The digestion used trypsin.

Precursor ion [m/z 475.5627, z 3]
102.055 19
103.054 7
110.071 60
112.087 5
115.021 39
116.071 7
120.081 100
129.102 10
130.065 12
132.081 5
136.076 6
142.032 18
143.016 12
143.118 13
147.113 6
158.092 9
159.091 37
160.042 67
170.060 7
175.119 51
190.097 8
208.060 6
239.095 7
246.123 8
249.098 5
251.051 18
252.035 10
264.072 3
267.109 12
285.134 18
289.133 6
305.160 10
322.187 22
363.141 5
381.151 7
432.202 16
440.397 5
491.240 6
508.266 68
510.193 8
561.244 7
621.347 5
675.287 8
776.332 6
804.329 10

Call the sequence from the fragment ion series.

In neutral form, the 3+ precursor at m/z 475.5627 has a mass of 1423.666 Da.

y series from the C-terminal end, starting value H2O + H+ (19.018):
y1 175.119: +156.101 = R
y2 322.187: +147.068 = F
y3 508.266: +186.079 = W
y4 621.347: +113.081 = L/I
How far from the last y ion to MH+? 803.33 = residues left unassigned

b ladder from the N-terminus, baseline proton = 1.007:
b? 432.202: +431.195 = residues left unassigned
b? 561.244: +129.042 = E
b? 675.287: +114.043 = N
b? 804.329: +129.042 = E

So far the sequence reads [431.195]ENELWFR, with masses in place of the unread parts. L stands for leucine or isoleucine, which have the same mass.

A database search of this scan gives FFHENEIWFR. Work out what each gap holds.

Gap 431.195 -> FFH (431.196)
Calculated mass 1423.667 Da; observed 1423.666 Da.

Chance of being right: 99%
Annotated peaks: 175.12 y1 | 322.19 y2 | 508.27 y3 | 621.35 y4 | 432.20 b3 | 561.24 b4 | 675.29 b5 | 804.33 b6 | 158.09 y1-NH3 | 305.16 y2-NH3 | 491.24 y3-NH3 | 246.12 y3-NH3++ | 776.33 a6 | 249.10 int(HE-H2O) | 267.11 int(HE) | 285.13 int(FH) | 363.14 int(HEN-H2O) | 381.15 int(HEN) | 510.19 int(HENE) | 102.06 immonium E | 110.07 immonium H | 112.09 immonium R-NH3 | 120.08 immonium F | 159.09 immonium W